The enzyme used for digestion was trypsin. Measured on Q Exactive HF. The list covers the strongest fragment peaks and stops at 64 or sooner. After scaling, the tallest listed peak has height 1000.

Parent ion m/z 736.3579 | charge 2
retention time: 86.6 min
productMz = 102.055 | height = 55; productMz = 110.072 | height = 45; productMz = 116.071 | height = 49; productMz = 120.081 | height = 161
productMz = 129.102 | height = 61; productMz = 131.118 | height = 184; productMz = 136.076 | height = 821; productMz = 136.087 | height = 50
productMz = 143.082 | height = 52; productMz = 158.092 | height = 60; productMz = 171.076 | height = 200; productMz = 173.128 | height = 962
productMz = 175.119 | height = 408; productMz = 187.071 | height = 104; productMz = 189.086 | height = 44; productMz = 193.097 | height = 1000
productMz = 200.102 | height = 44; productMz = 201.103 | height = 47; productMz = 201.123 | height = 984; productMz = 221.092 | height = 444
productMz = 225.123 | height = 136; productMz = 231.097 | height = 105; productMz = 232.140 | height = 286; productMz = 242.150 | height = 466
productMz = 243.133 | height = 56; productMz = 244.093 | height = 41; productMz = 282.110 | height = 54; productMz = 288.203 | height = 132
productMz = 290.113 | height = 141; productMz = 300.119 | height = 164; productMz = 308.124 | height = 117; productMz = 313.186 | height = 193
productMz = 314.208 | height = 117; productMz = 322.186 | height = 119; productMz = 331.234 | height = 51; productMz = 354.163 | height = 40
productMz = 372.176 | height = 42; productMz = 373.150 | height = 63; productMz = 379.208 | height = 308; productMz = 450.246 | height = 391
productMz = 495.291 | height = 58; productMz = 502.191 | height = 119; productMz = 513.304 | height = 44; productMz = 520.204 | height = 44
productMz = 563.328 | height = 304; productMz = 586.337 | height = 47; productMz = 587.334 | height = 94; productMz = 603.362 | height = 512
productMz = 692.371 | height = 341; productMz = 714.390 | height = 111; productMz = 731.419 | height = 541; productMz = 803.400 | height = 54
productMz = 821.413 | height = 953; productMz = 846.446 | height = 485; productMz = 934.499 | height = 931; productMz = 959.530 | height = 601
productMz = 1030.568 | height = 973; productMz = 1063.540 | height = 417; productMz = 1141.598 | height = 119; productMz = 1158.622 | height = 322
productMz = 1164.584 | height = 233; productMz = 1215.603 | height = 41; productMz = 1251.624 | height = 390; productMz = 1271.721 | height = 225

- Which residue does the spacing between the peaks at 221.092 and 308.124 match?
  That is a gap of 87.032, so it matches serine (S) (residue mass 87.032).

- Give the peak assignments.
  175.119 -> y1 +R, 232.140 -> y2 +G, 379.208 -> y3 +F, 450.246 -> y4 +A, 563.328 -> y5 +L, 692.371 -> y6 +E, 821.413 -> y7 +E, 934.499 -> y8 +I, 1063.540 -> y9 +E, 1164.584 -> y10 +T, 1251.624 -> y11 +S, 221.092 -> b2 +GY, 308.124 -> b3 +S, 158.092 -> y1-17, 803.400 -> y7-18, 290.113 -> b3-18, 520.204 -> b5-18, 193.097 -> a2, 171.076 -> int(ST-18), 189.086 -> int(ST), 225.123 -> int(EI-18), 231.097 -> int(TE), 243.133 -> int(EI), 354.163 -> int(EIE-18), 372.176 -> int(EIE), 102.055 -> Imm-E, 120.081 -> Imm-F, 136.076 -> Imm-Y

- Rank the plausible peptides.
  GYSTEIEELAFGR
Match probability: 99%
Other possibilities: n/a
Probably mixed in: TVLQALDQPALFR (2+, m/z 736.42): 201.123 -> b2, 314.208 -> b3, 322.186 -> y2, 513.304 -> b5, 603.362 -> y5, 731.419 -> y6, 846.446 -> y7, 959.530 -> y8, 1030.568 -> y9, 1158.622 -> y10